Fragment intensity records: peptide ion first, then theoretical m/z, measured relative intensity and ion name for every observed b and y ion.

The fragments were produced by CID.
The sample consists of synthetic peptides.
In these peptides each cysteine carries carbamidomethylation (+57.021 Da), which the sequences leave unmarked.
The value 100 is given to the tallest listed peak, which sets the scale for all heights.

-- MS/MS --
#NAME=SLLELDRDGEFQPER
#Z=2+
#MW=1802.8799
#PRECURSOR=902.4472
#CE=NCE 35
304.162=1 <y_2>,
314.207=3 <b_3>,
401.214=20 <y_3>,
414.235=1 <b_7^2>,
443.250=4 <b_4>,
489.220=1 <y_8^2>,
500.259=3 <b_9^2>,
529.273=6 <y_4>,
556.334=3 <b_5>,
564.780=2 <b_10^2>,
638.314=1 <b_11^2>,
671.361=5 <b_6>,
676.341=49 <y_5>,
702.344=1 <b_12^2>,
745.847=1 <y_12^2>,
750.870=2 <b_13^2>,
805.384=6 <y_6>,
815.391=4 <b_14^2>,
827.462=15 <b_7>,
862.405=100 <y_7>,
942.489=87 <b_8>,
977.432=14 <y_8>,
999.511=5 <b_9>,
1128.553=24 <b_10>,
1133.533=4 <y_9>,
1248.560=4 <y_10>,
1275.622=4 <b_11>,
1361.644=1 <y_11>,
1403.680=17 <b_12>,
1500.733=1 <b_13>,
1603.771=2 <y_13>,
1629.776=3 <b_14>

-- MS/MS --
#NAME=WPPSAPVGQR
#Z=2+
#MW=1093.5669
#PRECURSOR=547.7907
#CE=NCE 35
175.119=2 <y_1>,
284.139=6 <b_2>,
303.178=1 <y_2>,
314.182=1 <y_6^2>,
360.199=1 <y_3>,
381.192=1 <b_3>,
406.225=13 <y_8^2>,
454.751=37 <y_9^2>,
459.267=1 <y_4>,
468.224=2 <b_4>,
539.261=100 <b_5>,
556.320=4 <y_5>,
627.357=1 <y_6>,
636.314=1 <b_6>,
714.389=1 <y_7>,
735.382=1 <b_7>,
792.404=1 <b_8>,
811.442=26 <y_8>,
908.495=2 <y_9>,
920.462=1 <b_9>

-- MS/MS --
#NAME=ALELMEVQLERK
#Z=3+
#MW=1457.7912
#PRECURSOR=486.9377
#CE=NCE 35
147.113=1 <y_1>,
152.111=1 <y_2^2>,
185.128=30 <b_2>,
273.174=1 <y_4^2>,
303.214=2 <y_2>,
314.171=8 <b_3>,
337.203=1 <y_5^2>,
386.737=4 <y_6^2>,
427.255=5 <b_4>,
432.257=1 <y_3>,
451.259=9 <y_7^2>,
516.779=38 <y_8^2>,
545.341=1 <y_4>,
558.296=1 <b_5>,
573.321=51 <y_9^2>,
637.842=100 <y_10^2>,
656.850=1 <b_11^2>,
673.399=1 <y_5>,
687.338=1 <b_6>,
694.384=16 <y_11^2>,
772.468=1 <y_6>,
786.407=1 <b_7>,
901.510=1 <y_7>,
914.465=1 <b_8>,
1027.549=1 <b_9>,
1032.551=1 <y_8>,
1156.592=1 <b_10>

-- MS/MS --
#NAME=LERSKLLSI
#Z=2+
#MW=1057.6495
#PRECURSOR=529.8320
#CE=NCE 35
219.134=28 <y_2>,
243.134=4 <b_2>,
287.202=1 <y_5^2>,
307.685=1 <b_5^2>,
332.218=4 <y_3>,
364.227=9 <b_6^2>,
399.235=12 <b_3>,
408.769=17 <y_7^2>,
420.769=69 <b_7^2>,
445.302=1 <y_4>,
464.285=45 <b_8^2>,
473.290=100 <y_8^2>,
486.267=5 <b_4>,
573.397=1 <y_5>,
614.362=25 <b_5>,
660.429=3 <y_6>,
727.446=36 <b_6>,
816.530=3 <y_7>,
840.530=58 <b_7>,
927.562=3 <b_8>,
945.573=3 <y_8>

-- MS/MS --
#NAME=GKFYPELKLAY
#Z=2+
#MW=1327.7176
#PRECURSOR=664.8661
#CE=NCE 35
186.124=1 <b_2>,
253.118=5 <y_2>,
297.158=1 <b_5^2>,
304.194=2 <y_5^2>,
333.192=13 <b_3>,
366.202=2 <y_3>,
417.242=2 <y_7^2>,
418.221=1 <b_7^2>,
482.269=1 <b_8^2>,
494.297=10 <y_4>,
496.255=68 <b_4>,
498.774=1 <y_8^2>,
538.811=15 <b_9^2>,
574.329=80 <b_10^2>,
593.308=2 <b_5>,
607.381=11 <y_5>,
636.355=2 <y_10^2>,
722.351=7 <b_6>,
736.424=3 <y_6>,
833.477=100 <y_7>,
835.435=18 <b_7>,
963.530=17 <b_8>,
996.540=28 <y_8>,
1076.614=10 <b_9>,
1143.609=25 <y_9>,
1147.651=5 <b_10>

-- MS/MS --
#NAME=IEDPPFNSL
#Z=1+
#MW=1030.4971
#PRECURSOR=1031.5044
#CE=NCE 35
333.177=1 <y_3>,
358.161=1 <b_3>,
455.214=1 <b_4>,
480.245=1 <y_4>,
552.266=1 <b_5>,
577.298=8 <y_5>,
674.351=100 <y_6>,
699.335=10 <b_6>,
789.378=41 <y_7>,
813.378=33 <b_7>,
900.410=27 <b_8>,
918.420=1 <y_8>

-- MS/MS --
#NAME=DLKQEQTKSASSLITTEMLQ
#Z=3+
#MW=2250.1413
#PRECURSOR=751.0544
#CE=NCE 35
229.118=1 <b_2>,
243.140=1 <b_4^2>,
260.160=4 <y_2>,
357.213=1 <b_3>,
391.201=2 <y_3>,
422.214=1 <b_7^2>,
485.272=1 <b_4>,
486.261=1 <b_8^2>,
520.244=3 <y_4>,
529.777=1 <b_9^2>,
565.296=3 <b_10^2>,
608.812=3 <b_11^2>,
614.314=1 <b_5>,
621.291=9 <y_5>,
652.328=4 <b_12^2>,
708.870=11 <b_13^2>,
722.339=18 <y_6>,
742.373=10 <b_6>,
755.395=1 <y_14^2>,
765.412=13 <b_14^2>,
815.936=10 <b_15^2>,
819.424=1 <y_15^2>,
835.423=5 <y_7>,
843.421=2 <b_7>,
866.460=9 <b_16^2>,
930.981=26 <b_17^2>,
948.507=2 <y_8>,
971.516=2 <b_8>,
996.501=49 <b_18^2>,
1012.022=1 <y_18^2>,
1035.539=5 <y_9>,
1053.043=100 <b_19^2>,
1058.548=1 <b_9>,
1068.564=1 <y_19^2>,
1122.571=1 <y_10>,
1129.585=1 <b_10>,
1193.608=1 <y_11>,
1216.617=1 <b_11>,
1280.640=1 <y_12>,
1303.649=1 <b_12>,
1408.735=1 <y_13>,
1416.733=1 <b_13>,
1529.817=1 <b_14>

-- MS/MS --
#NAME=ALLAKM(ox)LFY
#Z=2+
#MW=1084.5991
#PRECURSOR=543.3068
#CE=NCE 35
182.081=32 <y_1>,
185.128=10 <b_2>,
249.176=1 <b_5^2>,
298.213=12 <b_3>,
329.150=49 <y_2>,
369.250=10 <b_4>,
379.236=8 <b_7^2>,
442.234=1 <y_3>,
451.246=75 <y_7^2>,
452.770=75 <b_8^2>,
497.345=1 <b_5>,
507.788=3 <y_8^2>,
589.269=1 <y_4>,
644.380=2 <b_6>,
717.364=16 <y_5>,
757.464=70 <b_7>,
788.401=29 <y_6>,
901.485=28 <y_7>,
904.532=100 <b_8>,
1014.569=1 <y_8>

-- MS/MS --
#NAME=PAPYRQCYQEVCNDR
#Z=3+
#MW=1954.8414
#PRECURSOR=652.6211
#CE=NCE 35
266.150=1 <b_3>,
282.613=1 <y_4^2>,
290.146=1 <y_2>,
293.161=1 <b_5^2>,
332.148=1 <y_5^2>,
357.190=1 <b_6^2>,
396.669=1 <y_6^2>,
404.189=1 <y_3>,
429.213=1 <b_4>,
437.205=1 <b_7^2>,
460.698=1 <y_7^2>,
518.737=1 <b_8^2>,
542.230=1 <y_8^2>,
564.219=6 <y_4>,
582.766=3 <b_9^2>,
585.314=1 <b_5>,
622.245=2 <y_9^2>,
647.288=1 <b_10^2>,
663.288=4 <y_5>,
686.274=1 <y_10^2>,
696.822=2 <b_11^2>,
713.373=1 <b_6>,
764.325=1 <y_11^2>,
776.837=1 <b_12^2>,
792.331=4 <y_6>,
833.859=1 <b_13^2>,
845.857=3 <y_12^2>,
873.404=1 <b_7>,
891.372=3 <b_14^2>,
894.383=100 <y_13^2>,
920.389=2 <y_7>,
929.902=3 <y_14^2>,
1036.467=1 <b_8>,
1083.452=1 <y_8>,
1164.526=1 <b_9>,
1243.483=1 <y_9>,
1293.568=1 <b_10>,
1371.542=1 <y_10>,
1392.636=1 <b_11>

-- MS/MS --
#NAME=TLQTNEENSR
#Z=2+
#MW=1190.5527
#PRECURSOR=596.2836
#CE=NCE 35
175.119=2 <y_1>,
215.139=9 <b_2>,
262.151=6 <y_2>,
343.198=8 <b_3>,
376.194=9 <y_3>,
425.188=1 <y_7^2>,
444.245=7 <b_4>,
489.218=100 <y_8^2>,
505.237=20 <y_4>,
545.760=17 <y_9^2>,
558.288=10 <b_5>,
634.279=18 <y_5>,
687.331=5 <b_6>,
748.322=19 <y_6>,
816.373=2 <b_7>,
849.370=49 <y_7>,
930.416=3 <b_8>,
977.428=35 <y_8>,
1017.448=2 <b_9>,
1090.512=1 <y_9>

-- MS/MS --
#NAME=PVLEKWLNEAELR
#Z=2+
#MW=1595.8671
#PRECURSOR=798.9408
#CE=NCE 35
288.203=11 <y_2>,
310.213=7 <b_3>,
366.188=1 <y_6^2>,
377.218=1 <b_6^2>,
417.246=4 <y_3>,
439.255=21 <b_4>,
488.283=10 <y_4>,
555.303=1 <b_9^2>,
567.350=16 <b_5>,
579.817=4 <y_9^2>,
617.325=8 <y_5>,
644.338=4 <y_10^2>,
655.343=1 <b_11^2>,
700.880=30 <y_11^2>,
711.885=1 <b_12^2>,
731.368=34 <y_6>,
750.414=6 <y_12^2>,
753.429=17 <b_6>,
844.452=46 <y_7>,
866.513=15 <b_7>,
980.556=4 <b_8>,
1030.532=100 <y_8>,
1109.599=6 <b_9>,
1158.627=30 <y_9>,
1180.636=3 <b_10>,
1287.669=13 <y_10>,
1309.679=10 <b_11>,
1400.753=6 <y_11>,
1422.763=3 <b_12>,
1499.822=1 <y_12>

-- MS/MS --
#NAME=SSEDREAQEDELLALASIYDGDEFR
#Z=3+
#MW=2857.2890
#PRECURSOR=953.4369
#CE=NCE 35
283.632=1 <y_4^2>,
288.125=1 <b_5^2>,
304.114=1 <b_3>,
312.143=1 <y_5^2>,
322.187=5 <y_2>,
369.656=2 <y_6^2>,
419.141=1 <b_4>,
451.188=6 <y_7^2>,
451.230=6 <y_3>,
452.194=1 <b_8^2>,
551.246=3 <y_9^2>,
566.257=6 <y_4>,
574.229=1 <b_10^2>,
586.765=2 <y_10^2>,
623.278=21 <y_5>,
638.750=4 <b_11^2>,
643.307=2 <y_11^2>,
695.292=5 <b_12^2>,
704.285=3 <b_6>,
735.367=6 <y_13^2>,
738.305=28 <y_6>,
751.834=8 <b_13^2>,
775.322=7 <b_7>,
787.352=39 <b_14^2>,
791.909=6 <y_14^2>,
843.894=37 <b_15^2>,
856.430=4 <y_15^2>,
879.413=63 <b_16^2>,
901.369=100 <y_7>,
903.380=12 <b_8>,
913.944=43 <y_16^2>,
922.929=39 <b_17^2>,
978.465=2 <y_17^2>,
979.471=16 <b_18^2>,
1014.453=18 <y_8>,
1032.423=2 <b_9>,
1042.495=6 <y_18^2>,
1061.003=11 <b_19^2>,
1101.485=40 <y_9>,
1118.516=35 <b_20^2>,
1142.534=1 <y_20^2>,
1147.027=18 <b_21^2>,
1147.450=18 <b_10>,
1172.522=17 <y_10>,
1204.540=20 <b_22^2>,
1220.585=3 <y_21^2>,
1269.062=15 <b_23^2>,
1276.492=2 <b_11>,
1285.606=9 <y_11>,
1342.596=17 <b_24^2>,
1342.620=17 <y_23^2>,
1356.643=3 <y_12>,
1389.576=1 <b_12>,
1469.727=1 <y_13>,
1502.661=3 <b_13>,
1573.698=3 <b_14>,
1582.811=1 <y_14>,
1686.782=2 <b_15>,
1757.819=1 <b_16>

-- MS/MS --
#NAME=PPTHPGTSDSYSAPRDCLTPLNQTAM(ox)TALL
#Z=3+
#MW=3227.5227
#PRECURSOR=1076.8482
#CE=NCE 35
388.190=1 <b_8^2>,
417.271=2 <y_4>,
433.219=8 <b_4>,
489.220=1 <b_10^2>,
530.272=2 <b_5>,
564.306=4 <y_5>,
587.294=6 <b_6>,
614.267=4 <b_12^2>,
635.343=4 <y_6>,
649.786=6 <b_13^2>,
688.341=3 <b_7>,
698.312=3 <b_14^2>,
736.391=5 <y_7>,
775.373=3 <b_8>,
833.876=15 <b_16^2>,
864.450=7 <y_8>,
890.400=20 <b_9>,
913.892=7 <b_17^2>,
917.464=6 <y_16^2>,
965.990=97 <y_17^2>,
977.432=9 <b_10>,
978.492=25 <y_9>,
1001.508=19 <y_18^2>,
1045.024=8 <y_19^2>,
1069.484=1 <b_20^2>,
1091.577=2 <y_10>,
1126.556=83 <y_20^2>,
1140.496=9 <b_11>,
1188.629=100 <y_11>,
1227.528=10 <b_12>,
1227.586=10 <y_22^2>,
1289.677=30 <y_12>,
1298.565=60 <b_13>,
1321.625=1 <y_24^2>,
1350.136=1 <y_25^2>,
1395.618=1 <b_14>,
1402.761=4 <y_13>,
1517.716=1 <y_28^2>,
1549.221=2 <b_29^2>,
1551.719=1 <b_15>,
1562.792=2 <y_14>,
1666.746=2 <b_16>,
1677.819=2 <y_15>,
1833.920=1 <y_16>,
1930.973=2 <y_17>

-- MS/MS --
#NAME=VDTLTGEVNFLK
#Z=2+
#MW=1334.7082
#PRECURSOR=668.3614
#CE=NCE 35
215.103=6 <b_2>,
260.197=5 <y_2>,
316.150=17 <b_3>,
375.213=1 <y_6^2>,
403.724=1 <y_7^2>,
407.265=8 <y_3>,
429.234=11 <b_4>,
454.248=1 <y_8^2>,
521.308=30 <y_4>,
530.282=24 <b_5>,
561.314=15 <y_10^2>,
587.304=6 <b_6>,
618.827=3 <y_11^2>,
620.377=20 <y_5>,
716.346=8 <b_7>,
749.419=17 <y_6>,
806.441=100 <y_7>,
815.415=13 <b_8>,
907.488=99 <y_8>,
929.457=5 <b_9>,
1020.572=15 <y_9>,
1076.526=8 <b_10>,
1121.620=13 <y_10>,
1189.610=9 <b_11>,
1236.647=2 <y_11>